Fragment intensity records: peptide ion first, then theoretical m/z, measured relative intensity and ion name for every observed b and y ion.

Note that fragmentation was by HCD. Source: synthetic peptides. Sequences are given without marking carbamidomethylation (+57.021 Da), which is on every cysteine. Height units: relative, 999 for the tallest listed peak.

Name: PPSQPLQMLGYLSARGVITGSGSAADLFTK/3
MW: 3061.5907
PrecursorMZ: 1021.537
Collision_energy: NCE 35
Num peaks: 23
147.113 770 y1
195.113 255 b2
248.160 967 y2
282.145 450 b3
395.229 636 y3
410.203 999 b4
508.313 438 y4
620.340 151 b6
623.340 178 y5
748.399 359 b7
852.446 197 y8
879.439 270 b8
898.480 200 b17^2
955.022 246 b18^2
1005.546 174 b19^2
1034.056 152 b20^2
1049.545 119 b10
1053.521 181 y11
1077.572 132 b21^2
1212.608 205 b11
1220.636 133 b25^2
1267.653 135 y13
1278.150 668 b26^2

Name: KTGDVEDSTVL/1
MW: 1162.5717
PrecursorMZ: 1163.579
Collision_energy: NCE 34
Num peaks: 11
230.150 86 b2
231.170 37 y2
287.171 74 b3
402.198 640 b4
501.267 571 b5
630.309 565 b6
745.336 999 b7
762.388 20 y7
832.368 293 b8
933.416 501 b9
1032.484 585 b10

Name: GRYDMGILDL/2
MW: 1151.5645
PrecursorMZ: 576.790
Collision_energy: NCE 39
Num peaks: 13
132.102 305 y1
214.130 62 b2
247.129 395 y2
312.134 5 b5^2
340.645 11 b6^2
360.213 13 y3
377.193 17 b3
492.220 380 b4
623.261 96 b5
680.282 999 b6
793.366 686 b7
906.450 115 b8
1021.477 210 b9

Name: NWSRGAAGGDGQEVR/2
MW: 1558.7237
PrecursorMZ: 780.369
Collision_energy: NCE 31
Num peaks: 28
175.119 329 y1
274.187 588 y2
301.130 107 b2
388.162 23 b3
403.230 16 y3
544.263 100 b4
579.258 35 b12^2
586.792 19 y12^2
588.310 999 y5
601.284 21 b5
630.308 54 y13^2
643.779 54 b13^2
672.321 46 b6
703.337 26 y6
723.348 42 y14^2
743.358 63 b7
760.358 45 y7
800.380 56 b8
817.380 127 y8
857.401 31 b9
888.417 132 y9
959.454 41 y10
972.428 759 b10
1016.476 286 y11
1029.450 37 b11
1157.508 64 b12
1286.551 342 b13
1385.619 73 b14

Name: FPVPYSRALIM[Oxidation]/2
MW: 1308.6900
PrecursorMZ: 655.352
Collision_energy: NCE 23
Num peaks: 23
166.053 133 y1
245.128 476 b2
279.137 83 y2
344.197 814 b3
392.221 12 y3
441.250 18 b4
463.258 7 y4
483.758 352 y8^2
516.287 24 b9^2
533.292 285 y9^2
572.829 131 b10^2
581.818 186 y10^2
604.313 12 b5
619.360 14 y5
691.345 3 b6
706.392 26 y6
847.446 6 b7
869.455 37 y7
918.483 7 b8
966.508 999 y8
1031.567 46 b9
1065.576 116 y9
1144.651 60 b10

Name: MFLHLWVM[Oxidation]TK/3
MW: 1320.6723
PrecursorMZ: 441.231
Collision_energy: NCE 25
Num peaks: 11
147.113 91 y1
248.160 36 y2
279.116 28 b2
465.747 432 y7^2
494.264 140 y4
522.289 298 y8^2
529.259 36 b4
595.823 999 y9^2
680.344 288 y5
793.428 215 y6
930.487 40 y7